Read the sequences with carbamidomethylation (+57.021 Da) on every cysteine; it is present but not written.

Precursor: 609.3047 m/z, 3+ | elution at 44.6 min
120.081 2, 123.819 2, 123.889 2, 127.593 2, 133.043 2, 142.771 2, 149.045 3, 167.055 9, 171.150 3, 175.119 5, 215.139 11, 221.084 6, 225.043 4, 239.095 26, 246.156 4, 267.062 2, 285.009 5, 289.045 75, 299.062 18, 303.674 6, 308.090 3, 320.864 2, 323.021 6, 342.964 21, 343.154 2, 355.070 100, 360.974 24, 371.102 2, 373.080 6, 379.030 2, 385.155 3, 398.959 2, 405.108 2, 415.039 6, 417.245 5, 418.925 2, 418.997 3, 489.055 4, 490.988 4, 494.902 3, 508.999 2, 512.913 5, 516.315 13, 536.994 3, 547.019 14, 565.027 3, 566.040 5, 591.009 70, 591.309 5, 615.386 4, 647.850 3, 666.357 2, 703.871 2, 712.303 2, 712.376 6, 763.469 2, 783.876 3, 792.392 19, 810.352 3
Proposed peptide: EICELTSIDQVVLER, carrying a sodium ion in place of a proton (+21.982 Da) at an undetermined site (40%)
What each peak is:
175.119 → y1
417.245 → y3
516.315 → y4
615.386 → y5
591.309 → y10++
647.850 → y11++
712.376 → y12++
792.392 → y13++
703.871 → y12-NH3++
783.876 → y13-NH3++
385.155 → b3-H2O
215.139 → a2
133.043 → imm. C(cam)

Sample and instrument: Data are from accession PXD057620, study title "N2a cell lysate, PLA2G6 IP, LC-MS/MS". Organism of origin: Mus musculus. Conditions of this sample: strain: N2a; material: cell lysate; treatment: PLA2G6 antibody pull-down; medium: DMEM with 10% fetal bovine serum; extract: co-immunoprecipitation, in-gel trypsin digest. Enzymatic digestion was performed using trypsin. Which instrument and fragmentation? Q Exactive and HCD.